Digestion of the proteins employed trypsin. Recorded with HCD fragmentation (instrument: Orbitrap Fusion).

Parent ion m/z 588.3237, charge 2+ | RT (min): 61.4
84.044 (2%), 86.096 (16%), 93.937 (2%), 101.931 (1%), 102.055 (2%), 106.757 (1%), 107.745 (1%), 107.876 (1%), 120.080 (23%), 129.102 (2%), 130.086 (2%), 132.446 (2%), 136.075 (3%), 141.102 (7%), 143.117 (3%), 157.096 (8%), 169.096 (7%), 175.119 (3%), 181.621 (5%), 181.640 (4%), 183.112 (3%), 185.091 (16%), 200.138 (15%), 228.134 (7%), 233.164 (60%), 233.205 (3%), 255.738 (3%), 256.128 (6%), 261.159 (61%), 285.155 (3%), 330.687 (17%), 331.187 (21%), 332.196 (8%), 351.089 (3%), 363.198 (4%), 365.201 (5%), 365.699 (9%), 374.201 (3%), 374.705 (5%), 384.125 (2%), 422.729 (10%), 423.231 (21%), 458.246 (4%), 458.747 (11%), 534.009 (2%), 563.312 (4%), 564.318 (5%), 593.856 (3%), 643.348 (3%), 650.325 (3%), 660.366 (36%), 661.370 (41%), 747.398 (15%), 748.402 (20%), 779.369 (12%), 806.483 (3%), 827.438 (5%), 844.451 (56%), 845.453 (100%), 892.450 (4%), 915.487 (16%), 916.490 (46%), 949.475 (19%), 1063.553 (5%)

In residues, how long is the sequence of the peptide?
Number of residues: 11.

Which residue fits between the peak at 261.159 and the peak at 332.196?
The observed gap, 71.037, agrees with the residue mass of alanine (A), 71.037.

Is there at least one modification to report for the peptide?
No.

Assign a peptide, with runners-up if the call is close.
LFAPSPSLTSR
Estimated probability: 0.99
Could also be: none close

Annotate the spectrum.
261.16 [b2] | 233.16 [a2] | 844.45 [y8] | 660.37 [y6] | 120.08 [F immonium] | 330.69 [y6++] | 86.10 [L/I immonium] | 185.09 [int PS] | 915.49 [y9] | 747.40 [y7] | 422.73 [y8++] | 157.10 [int PS-CO] | 332.20 [b3] | 169.10 [int AP] | 141.10 [int AP-CO] | 256.13 [int APS] | 365.20 [y7-H2O++] | 363.20 [y3] | 563.31 [y5] | 458.25 [y9++] | 175.12 [y1] | 374.20 [y7++]